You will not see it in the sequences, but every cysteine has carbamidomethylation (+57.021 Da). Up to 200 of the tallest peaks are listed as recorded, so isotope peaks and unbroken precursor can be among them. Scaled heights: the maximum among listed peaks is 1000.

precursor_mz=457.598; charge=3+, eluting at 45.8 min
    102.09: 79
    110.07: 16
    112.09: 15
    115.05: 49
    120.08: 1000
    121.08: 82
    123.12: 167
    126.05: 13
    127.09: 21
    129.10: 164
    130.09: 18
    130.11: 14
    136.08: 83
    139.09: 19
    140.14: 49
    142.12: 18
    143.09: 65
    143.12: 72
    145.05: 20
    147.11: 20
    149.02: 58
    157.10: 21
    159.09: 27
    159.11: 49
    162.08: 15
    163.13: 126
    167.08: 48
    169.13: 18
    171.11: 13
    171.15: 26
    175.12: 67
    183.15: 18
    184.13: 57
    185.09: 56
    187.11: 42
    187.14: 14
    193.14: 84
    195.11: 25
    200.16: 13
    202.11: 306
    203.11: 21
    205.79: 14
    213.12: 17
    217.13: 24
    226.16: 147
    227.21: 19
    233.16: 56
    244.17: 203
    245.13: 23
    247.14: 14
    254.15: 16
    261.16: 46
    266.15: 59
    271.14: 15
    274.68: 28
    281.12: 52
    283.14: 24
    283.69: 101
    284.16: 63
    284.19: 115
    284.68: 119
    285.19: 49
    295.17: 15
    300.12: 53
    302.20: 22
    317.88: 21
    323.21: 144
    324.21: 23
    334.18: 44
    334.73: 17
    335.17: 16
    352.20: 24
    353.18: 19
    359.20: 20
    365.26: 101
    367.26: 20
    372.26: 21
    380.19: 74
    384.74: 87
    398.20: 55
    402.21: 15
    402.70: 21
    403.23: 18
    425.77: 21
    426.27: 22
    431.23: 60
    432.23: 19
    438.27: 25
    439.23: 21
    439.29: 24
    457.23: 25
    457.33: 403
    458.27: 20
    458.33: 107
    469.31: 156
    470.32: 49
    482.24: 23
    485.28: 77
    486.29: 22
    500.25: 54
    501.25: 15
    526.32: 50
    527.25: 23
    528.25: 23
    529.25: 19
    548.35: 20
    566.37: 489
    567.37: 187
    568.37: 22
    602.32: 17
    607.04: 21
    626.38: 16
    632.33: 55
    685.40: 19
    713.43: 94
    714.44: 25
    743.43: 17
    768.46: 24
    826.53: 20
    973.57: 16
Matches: {"GGPSVFIFPPKPK": "weak, 50%", "GGPSVFLFPPKPK": "weak, 50%"}
Annotated peaks under the best match: b2 = 115.05; imm. F = 120.08; imm. F M+1 = 121.08; y1-H2O = 129.10; y1-NH3 = 130.09; y1-H2O M+1 = 130.11; y1 = 147.11; y2-H2O = 226.16; y2 = 244.17; internal PSV-H2O = 266.15; b4-H2O = 281.12; y5^2 = 283.69; internal PSV = 284.16; internal PPK = 323.21; internal PPK M+1 = 324.21; internal SVF = 334.18; y3 = 372.26; b5-H2O = 380.19; b5 = 398.20; internal PSVF = 431.23; y4 = 469.31; y4 M+1 = 470.32; y5 = 566.37; y5 M+1 = 567.37; y5 M+2 = 568.37; y6 = 713.43; y6 M+1 = 714.44; y7 = 826.53

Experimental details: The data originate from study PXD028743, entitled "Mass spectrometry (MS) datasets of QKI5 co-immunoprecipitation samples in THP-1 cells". Derived from Homo sapiens. Protein digestion was performed with trypsin. Instrument: Q Exactive; fragmentation: HCD.